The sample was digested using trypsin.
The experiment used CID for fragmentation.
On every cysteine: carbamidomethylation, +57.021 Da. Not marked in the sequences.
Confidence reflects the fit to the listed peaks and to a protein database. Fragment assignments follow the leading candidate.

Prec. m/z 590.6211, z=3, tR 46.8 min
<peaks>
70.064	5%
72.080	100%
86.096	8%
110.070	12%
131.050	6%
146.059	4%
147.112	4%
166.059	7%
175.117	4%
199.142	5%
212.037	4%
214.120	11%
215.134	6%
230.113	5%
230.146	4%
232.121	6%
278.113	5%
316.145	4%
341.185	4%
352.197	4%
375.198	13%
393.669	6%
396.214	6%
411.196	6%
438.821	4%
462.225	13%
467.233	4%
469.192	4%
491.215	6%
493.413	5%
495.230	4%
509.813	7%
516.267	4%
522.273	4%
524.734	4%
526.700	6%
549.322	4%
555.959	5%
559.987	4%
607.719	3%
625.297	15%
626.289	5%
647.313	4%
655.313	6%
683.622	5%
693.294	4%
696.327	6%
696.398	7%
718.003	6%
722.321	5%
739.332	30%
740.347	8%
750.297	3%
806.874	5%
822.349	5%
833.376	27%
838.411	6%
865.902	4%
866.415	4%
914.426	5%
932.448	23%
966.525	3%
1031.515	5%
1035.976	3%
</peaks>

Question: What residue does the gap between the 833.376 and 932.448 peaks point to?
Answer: Gap of 99.072 observed, consistent with residue mass 99.068 for valine (V).

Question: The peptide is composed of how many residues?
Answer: 15 residues long.

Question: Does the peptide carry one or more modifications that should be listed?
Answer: Modifications to report: none.

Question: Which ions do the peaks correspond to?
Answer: Imm-V 72.080, y1 175.117, int(VV) 199.142, int(VN) 214.120, int(NY) 278.113, y3 375.198, y7-NH3^2 411.196, y4 462.225, b9^2 516.267, y5 625.297, b5 647.313, y6-NH3 722.321, y6 739.332, b7 833.376, y7 838.411, b8-H2O 914.426, b8 932.448, b9 1031.515

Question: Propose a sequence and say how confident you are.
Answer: VRFEDGEVVNYSAER - very strong, 99%